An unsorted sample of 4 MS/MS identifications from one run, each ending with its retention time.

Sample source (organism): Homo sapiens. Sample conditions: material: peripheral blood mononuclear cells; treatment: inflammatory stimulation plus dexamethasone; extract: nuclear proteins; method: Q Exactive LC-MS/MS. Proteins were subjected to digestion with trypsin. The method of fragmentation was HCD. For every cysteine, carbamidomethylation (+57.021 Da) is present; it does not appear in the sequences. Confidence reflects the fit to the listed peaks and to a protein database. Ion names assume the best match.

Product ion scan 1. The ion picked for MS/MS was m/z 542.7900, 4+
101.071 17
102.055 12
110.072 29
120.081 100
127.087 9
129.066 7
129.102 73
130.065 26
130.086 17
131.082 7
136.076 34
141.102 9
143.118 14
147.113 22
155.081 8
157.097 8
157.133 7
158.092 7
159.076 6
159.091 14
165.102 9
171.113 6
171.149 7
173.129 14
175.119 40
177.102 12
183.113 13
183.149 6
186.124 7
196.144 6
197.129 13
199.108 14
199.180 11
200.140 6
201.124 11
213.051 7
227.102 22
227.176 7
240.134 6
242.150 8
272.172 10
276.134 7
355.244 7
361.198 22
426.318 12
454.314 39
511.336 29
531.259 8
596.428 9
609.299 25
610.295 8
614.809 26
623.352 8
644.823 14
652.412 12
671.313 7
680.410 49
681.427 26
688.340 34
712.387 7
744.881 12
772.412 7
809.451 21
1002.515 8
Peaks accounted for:
175.12	y1
361.20	y2
531.26	y8 2+
609.30	y10 2+
644.82	y11 2+
688.34	y12 2+
744.88	y13 2+
355.24	b3
454.31	b4
680.41	b6
158.09	y1-NH3
120.08	b2-NH3 2+
426.32	a4
652.41	a6
101.07	Q immonium
102.06	E immonium
159.09	W immonium
Best match: RVVVPELSAGVASRQEEWR
ID confidence: probable
Elution time: 79.4 minutes

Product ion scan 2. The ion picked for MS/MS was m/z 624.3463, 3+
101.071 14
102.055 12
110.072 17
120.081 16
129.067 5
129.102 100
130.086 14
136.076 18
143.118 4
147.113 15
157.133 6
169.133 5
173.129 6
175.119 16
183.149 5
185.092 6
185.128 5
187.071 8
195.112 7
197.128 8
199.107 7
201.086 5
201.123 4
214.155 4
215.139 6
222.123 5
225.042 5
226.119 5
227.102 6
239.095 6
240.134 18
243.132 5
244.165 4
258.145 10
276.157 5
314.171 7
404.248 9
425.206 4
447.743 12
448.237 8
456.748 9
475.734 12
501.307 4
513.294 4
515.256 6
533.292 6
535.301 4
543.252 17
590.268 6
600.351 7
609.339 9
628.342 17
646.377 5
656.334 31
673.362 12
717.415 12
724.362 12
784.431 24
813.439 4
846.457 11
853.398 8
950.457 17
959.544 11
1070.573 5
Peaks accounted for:
147.11	y1
276.16	y2
404.25	y3
533.29	y4
646.38	y5
717.42	y6
846.46	y7
959.54	y8
543.25	b5
656.33	b6
784.43	b7
456.75	b8 2+
513.29	b9 2+
129.10	y1-H2O
130.09	y1-NH3
258.15	y2-H2O
1070.57	y9-NH3
535.30	y9-H2O 2+
447.74	b8-H2O 2+
448.24	b8-NH3 2+
102.06	a1
515.26	a5
628.34	a6
314.17	internal-LEA
101.07	Q immonium
Best match: ERDAALKQLEALEKEK
ID confidence: confident
Elution time: 61.7 minutes

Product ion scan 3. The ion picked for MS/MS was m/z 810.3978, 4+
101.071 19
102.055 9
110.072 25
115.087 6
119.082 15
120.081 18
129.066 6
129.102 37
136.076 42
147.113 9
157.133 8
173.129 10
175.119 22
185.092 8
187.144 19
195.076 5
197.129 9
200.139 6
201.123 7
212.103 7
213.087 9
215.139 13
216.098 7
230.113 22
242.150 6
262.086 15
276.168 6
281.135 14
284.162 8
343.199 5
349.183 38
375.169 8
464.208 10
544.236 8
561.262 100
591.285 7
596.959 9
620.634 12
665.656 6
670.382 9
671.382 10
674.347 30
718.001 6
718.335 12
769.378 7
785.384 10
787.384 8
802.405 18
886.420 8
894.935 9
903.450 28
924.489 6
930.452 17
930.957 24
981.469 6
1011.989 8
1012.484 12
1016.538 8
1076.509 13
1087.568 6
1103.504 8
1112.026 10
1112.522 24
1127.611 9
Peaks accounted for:
175.12	y1
349.18	y3
464.21	y4
561.26	y5
281.14	y5 2+
674.35	y6
802.41	y7
903.45	y8
1016.54	y9
1087.57	y10
262.09	b2
375.17	b3
787.38	b6
894.94	b15 2+
596.96	b15 3+
930.45	b16 2+
620.63	b16 3+
1011.99	b17 2+
1076.51	b18 2+
718.00	b18 3+
1112.03	b19 2+
544.24	y5-NH3
785.38	y7-NH3
886.42	y8-NH3
769.38	b6-H2O
1103.50	b19-NH3 2+
185.09	internal-PD-CO
187.14	internal-LT-CO
197.13	internal-LT-H2O
212.10	internal-TQ-H2O
213.09	internal-PD
215.14	internal-LT
216.10	internal-SQ
230.11	internal-TQ
242.15	internal-QI
343.20	internal-LTQ
101.07	Q immonium
102.06	E immonium
110.07	H immonium
120.08	F immonium
136.08	Y immonium
718.34	b18 3+ iso1
930.96	b16 2+ iso1
1012.48	b17 2+ iso1
1112.52	b19 2+ iso1
Best match: TCIFKHHLDLGHNSQAYEALTQIPDSSR
ID confidence: confident
Elution time: 106.8 minutes

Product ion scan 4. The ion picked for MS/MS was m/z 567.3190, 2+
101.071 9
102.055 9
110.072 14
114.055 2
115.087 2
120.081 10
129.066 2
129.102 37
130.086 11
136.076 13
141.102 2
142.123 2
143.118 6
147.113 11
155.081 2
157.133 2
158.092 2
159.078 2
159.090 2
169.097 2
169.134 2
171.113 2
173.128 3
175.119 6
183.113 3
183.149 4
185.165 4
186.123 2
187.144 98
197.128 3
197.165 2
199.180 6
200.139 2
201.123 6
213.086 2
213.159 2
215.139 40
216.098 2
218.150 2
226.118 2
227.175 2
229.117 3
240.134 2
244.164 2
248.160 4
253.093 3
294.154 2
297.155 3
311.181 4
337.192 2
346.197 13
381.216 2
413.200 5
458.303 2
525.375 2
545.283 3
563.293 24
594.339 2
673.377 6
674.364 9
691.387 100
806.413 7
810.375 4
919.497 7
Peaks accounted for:
147.11	y1
381.22	y3
594.34	y5
691.39	y6
346.20	y6 2+
806.41	y7
919.50	y8
215.14	b2
129.10	y1-H2O
130.09	y1-NH3
673.38	y6-H2O
674.36	y6-NH3
337.19	y6-H2O 2+
197.13	b2-H2O
187.14	a2
155.08	internal-PG
199.18	internal-LL-CO
201.12	internal-LD-CO
213.09	internal-DP
227.18	internal-LL
229.12	internal-LD
311.18	internal-PGR
545.28	internal-PGRFS
120.08	F immonium
Best match: TLLDPGRFSK
ID confidence: confident
Elution time: 45.7 minutes